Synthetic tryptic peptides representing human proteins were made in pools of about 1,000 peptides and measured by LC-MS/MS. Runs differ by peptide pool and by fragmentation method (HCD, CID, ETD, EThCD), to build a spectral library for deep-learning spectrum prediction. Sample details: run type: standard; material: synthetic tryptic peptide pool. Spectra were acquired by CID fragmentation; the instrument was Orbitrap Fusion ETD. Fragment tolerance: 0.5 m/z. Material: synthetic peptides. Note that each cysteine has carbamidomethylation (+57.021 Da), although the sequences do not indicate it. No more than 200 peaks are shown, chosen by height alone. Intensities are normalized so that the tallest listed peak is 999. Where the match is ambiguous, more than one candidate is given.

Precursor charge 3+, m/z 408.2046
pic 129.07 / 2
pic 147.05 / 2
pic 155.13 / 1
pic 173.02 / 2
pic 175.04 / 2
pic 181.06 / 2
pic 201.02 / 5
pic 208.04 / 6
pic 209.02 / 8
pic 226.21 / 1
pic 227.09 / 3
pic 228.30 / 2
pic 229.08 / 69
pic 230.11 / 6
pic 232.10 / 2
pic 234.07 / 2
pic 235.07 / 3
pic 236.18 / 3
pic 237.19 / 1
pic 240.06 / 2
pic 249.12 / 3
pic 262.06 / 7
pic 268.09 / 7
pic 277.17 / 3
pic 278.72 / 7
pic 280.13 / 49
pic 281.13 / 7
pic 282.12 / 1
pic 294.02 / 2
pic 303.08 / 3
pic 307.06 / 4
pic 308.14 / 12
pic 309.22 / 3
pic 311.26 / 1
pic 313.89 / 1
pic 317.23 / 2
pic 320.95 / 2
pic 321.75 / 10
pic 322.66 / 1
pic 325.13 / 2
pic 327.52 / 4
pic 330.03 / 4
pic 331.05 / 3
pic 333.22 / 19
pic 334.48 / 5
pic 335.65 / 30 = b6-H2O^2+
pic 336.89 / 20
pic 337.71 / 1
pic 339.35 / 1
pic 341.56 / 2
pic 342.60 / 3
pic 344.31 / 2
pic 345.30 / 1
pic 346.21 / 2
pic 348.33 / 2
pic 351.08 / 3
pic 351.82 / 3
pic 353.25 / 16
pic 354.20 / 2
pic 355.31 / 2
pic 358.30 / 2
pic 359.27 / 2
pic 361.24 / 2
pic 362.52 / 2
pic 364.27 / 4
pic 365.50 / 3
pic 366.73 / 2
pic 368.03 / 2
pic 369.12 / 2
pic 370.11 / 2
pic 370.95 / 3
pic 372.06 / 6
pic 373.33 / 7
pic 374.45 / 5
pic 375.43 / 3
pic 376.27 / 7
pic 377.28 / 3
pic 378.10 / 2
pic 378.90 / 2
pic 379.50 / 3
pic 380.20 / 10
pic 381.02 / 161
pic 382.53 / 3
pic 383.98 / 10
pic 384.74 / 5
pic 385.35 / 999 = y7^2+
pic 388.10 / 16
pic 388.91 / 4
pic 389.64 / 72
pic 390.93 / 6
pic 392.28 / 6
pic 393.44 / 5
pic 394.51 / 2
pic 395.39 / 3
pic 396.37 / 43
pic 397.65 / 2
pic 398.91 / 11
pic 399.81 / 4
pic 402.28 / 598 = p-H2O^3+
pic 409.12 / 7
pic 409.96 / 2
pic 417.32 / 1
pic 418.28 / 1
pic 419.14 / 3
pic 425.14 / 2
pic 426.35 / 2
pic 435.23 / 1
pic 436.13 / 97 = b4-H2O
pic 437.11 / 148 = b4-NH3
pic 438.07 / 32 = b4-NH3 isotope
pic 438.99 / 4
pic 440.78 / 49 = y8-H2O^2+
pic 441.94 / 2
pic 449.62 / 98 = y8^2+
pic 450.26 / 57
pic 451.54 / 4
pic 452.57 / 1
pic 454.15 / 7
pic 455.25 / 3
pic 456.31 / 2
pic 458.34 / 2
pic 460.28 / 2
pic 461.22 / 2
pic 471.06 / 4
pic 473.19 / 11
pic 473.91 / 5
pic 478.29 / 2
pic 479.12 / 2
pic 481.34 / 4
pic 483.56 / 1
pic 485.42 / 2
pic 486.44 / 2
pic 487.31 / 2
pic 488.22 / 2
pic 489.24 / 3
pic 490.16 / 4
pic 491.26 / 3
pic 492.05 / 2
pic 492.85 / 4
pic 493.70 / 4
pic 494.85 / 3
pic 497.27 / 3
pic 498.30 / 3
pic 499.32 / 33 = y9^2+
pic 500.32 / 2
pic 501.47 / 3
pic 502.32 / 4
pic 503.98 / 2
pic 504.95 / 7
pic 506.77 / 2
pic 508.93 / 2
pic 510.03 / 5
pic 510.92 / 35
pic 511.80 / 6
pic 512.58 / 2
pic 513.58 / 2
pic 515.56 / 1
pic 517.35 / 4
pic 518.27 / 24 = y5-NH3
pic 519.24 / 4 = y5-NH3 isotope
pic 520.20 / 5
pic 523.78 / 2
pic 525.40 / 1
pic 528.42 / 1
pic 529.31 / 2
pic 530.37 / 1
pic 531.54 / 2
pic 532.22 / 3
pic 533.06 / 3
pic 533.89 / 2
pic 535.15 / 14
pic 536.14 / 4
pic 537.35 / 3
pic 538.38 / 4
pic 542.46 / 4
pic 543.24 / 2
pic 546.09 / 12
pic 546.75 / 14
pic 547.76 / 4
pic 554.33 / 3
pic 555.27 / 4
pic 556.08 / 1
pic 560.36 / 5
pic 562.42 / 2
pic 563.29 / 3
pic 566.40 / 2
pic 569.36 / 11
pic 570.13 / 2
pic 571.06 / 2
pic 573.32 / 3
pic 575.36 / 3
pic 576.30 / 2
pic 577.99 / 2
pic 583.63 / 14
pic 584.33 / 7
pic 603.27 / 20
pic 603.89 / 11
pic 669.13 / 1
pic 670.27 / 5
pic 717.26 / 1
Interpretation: QPVEPHM[+15.9949]GVGR - very strong
Formula: C51H83N17O16S
Backbone bonds with an ion: 3 of 10
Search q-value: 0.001
Residues whose order the peaks leave open: Q1-P2, P5-R11